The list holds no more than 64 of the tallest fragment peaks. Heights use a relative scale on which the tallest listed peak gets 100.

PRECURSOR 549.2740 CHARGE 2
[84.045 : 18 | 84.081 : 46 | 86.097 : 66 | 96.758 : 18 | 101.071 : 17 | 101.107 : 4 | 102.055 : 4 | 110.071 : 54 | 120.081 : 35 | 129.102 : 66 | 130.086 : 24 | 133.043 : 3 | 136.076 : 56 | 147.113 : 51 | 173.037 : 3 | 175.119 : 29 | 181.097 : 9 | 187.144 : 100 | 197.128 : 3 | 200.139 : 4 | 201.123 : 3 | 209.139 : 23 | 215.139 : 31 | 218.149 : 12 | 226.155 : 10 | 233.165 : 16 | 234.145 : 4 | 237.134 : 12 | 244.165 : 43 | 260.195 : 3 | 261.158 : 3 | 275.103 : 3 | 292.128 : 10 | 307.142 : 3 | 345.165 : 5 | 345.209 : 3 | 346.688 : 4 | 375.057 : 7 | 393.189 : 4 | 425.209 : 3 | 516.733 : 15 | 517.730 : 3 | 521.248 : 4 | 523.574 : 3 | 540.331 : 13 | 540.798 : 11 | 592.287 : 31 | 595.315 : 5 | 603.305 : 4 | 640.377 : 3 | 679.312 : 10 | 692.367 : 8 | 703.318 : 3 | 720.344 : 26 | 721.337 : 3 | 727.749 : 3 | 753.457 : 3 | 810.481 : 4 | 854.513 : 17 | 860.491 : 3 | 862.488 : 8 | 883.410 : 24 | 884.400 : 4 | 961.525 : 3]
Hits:
* TLYQAQSMR [firm, 99%]
Modifications: none | Calculated monoisotopic mass: 1096.5335 Da | Mass error: -0.1 ppm | Intensity explained: 40% | Backbone bonds with an ion: 6 of 8 | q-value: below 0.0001
Fragment ions:
175.119,y1
393.189,y3
521.248,y4
592.287,y5
720.344,y6
883.410,y7
215.139,b2
703.318,y6-NH3
197.128,b2-H2O
187.144,a2
84.045,immonium Q-NH3
86.097,immonium L/I
101.071,immonium Q
136.076,immonium Y

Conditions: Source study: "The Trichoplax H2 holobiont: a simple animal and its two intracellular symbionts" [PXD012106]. Sample origin: Trichoplax sp. H2. Sample details: material: whole animals. Digestion protease: trypsin. Acquisition details: instrument Q Exactive, fragmentation HCD.